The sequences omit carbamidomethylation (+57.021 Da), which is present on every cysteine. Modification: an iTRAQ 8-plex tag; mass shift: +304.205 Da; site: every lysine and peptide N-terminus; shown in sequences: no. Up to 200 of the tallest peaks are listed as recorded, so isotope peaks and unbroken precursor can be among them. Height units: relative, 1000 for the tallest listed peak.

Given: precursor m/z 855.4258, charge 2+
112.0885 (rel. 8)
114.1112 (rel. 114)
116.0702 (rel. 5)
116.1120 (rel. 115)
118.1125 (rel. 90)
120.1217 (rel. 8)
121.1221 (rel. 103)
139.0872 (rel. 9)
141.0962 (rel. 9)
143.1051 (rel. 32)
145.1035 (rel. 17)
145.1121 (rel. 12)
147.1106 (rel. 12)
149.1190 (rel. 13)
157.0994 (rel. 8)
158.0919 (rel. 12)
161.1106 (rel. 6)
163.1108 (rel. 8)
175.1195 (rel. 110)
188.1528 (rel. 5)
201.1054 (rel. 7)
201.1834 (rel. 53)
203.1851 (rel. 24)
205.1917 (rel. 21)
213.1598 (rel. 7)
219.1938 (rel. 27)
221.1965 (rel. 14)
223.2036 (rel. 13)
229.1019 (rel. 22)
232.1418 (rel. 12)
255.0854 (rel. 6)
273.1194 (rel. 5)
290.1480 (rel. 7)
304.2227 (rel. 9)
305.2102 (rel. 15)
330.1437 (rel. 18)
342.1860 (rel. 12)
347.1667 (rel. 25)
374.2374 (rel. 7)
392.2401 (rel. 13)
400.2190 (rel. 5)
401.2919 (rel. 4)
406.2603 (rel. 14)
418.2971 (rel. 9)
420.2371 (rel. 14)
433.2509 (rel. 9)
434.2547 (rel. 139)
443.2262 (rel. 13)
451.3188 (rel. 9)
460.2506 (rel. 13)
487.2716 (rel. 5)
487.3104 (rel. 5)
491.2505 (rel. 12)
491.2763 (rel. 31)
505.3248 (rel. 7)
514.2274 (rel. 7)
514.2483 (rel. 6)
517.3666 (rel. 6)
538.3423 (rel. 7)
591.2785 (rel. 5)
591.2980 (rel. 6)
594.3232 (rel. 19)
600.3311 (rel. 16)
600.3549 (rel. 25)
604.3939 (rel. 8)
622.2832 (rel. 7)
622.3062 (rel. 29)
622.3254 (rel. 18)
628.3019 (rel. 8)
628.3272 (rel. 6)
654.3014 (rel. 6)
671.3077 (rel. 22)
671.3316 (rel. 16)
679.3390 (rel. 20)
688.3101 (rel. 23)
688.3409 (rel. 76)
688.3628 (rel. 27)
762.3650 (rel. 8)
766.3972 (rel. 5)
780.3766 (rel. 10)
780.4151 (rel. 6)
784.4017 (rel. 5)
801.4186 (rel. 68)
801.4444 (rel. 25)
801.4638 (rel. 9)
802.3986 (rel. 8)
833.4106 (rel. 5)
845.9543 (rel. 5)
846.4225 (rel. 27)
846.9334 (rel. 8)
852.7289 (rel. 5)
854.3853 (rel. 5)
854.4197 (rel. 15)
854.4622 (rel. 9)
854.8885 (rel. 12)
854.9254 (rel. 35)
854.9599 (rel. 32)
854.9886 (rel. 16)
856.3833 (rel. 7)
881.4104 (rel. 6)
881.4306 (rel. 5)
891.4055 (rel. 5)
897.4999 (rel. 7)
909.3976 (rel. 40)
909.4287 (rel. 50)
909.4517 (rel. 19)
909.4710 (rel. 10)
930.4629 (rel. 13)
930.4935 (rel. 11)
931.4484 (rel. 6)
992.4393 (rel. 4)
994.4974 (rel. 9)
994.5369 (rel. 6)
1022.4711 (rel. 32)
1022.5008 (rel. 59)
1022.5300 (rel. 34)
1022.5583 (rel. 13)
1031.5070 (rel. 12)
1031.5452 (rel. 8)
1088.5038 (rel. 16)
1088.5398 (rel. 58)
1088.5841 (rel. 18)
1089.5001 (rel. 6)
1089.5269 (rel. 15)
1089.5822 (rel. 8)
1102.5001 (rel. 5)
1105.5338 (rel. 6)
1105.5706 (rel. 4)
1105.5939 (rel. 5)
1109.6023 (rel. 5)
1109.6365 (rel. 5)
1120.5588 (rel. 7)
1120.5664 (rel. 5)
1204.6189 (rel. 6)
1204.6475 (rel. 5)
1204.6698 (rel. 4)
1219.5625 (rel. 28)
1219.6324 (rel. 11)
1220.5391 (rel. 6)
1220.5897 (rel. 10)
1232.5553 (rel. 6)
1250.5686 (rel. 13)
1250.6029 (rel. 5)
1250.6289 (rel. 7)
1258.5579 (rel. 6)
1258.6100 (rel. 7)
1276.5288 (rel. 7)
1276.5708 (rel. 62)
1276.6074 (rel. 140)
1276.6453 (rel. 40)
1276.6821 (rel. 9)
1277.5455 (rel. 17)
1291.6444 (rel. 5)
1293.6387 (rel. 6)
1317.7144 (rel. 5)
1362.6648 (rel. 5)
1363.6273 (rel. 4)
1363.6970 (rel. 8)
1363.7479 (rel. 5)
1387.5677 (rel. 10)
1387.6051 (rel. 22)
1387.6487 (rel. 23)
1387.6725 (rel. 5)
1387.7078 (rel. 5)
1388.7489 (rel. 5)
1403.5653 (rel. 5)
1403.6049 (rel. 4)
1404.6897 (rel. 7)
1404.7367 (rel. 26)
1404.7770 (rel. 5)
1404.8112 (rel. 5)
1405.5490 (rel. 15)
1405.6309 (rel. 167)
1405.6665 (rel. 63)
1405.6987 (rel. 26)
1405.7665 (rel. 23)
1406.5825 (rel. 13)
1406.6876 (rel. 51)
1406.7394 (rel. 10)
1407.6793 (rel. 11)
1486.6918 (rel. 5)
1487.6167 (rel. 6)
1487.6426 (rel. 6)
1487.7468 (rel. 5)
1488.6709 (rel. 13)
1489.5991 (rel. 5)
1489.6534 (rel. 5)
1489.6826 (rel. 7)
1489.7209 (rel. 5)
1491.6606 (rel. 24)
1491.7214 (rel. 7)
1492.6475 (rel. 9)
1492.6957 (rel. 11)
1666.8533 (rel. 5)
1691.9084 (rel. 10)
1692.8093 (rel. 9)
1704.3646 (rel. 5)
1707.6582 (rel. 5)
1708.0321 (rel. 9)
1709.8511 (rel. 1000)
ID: EGMGTELPMIGDR
Confidence: 99%
Elemental formula: C64[13C]7H120N19[15N]O24S2
Precursor mass error: -3.5 ppm
Share of listed intensity explained: 55%
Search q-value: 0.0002
Organism: Felis catus
Precursor neutral mass: 1708.837 Da
Order not shown by the fragments: none
Peak assignments: 114.1112: tag reporter | 116.1120: tag reporter | 118.1125: tag reporter | 120.1217: tag reporter | 121.1221: tag reporter | 158.0919: y1-NH3 | 175.1195: y1 | 273.1194: y2-NH3 | 290.1480: y2 | 305.2102: intact tag | 330.1437: y3-NH3 | 342.1860: internal LPM | 347.1667: y3 | 406.2603: a1 | 434.2547: b1 | 443.2262: y4-NH3 | 460.2506: y4 | 491.2763: b2 | 591.2980: y5 | 594.3232: a3 | 622.3254: b3 | 671.3077: y6-NH3 | 679.3390: b4 | 688.3409: y6 | 762.3650: b5-H2O | 780.3766: b5 | 784.4017: y7-NH3 | 801.4186: y7 | 846.4225: precursor-H2O(2+) | 881.4306: a6 | 891.4055: b6-H2O | 909.4287: b6 | 930.4629: y8 | 1022.5008: b7 | 1031.5070: y9 | 1088.5398: y10 | 1219.5625: y11 | 1250.6029: b9 | 1258.6100: y12-H2O | 1276.6074: y12 | 1363.6970: b10 | 1709.8511: precursor

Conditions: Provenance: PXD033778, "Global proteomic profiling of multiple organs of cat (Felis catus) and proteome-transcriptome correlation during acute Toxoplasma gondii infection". Sampled organism(s): Felis catus. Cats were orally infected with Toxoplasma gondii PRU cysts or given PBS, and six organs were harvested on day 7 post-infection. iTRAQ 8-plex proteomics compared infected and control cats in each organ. The sample: time: 7 days post-infection. Peptides were produced with trypsin as the protease. Data were collected on TripleTOF 5600.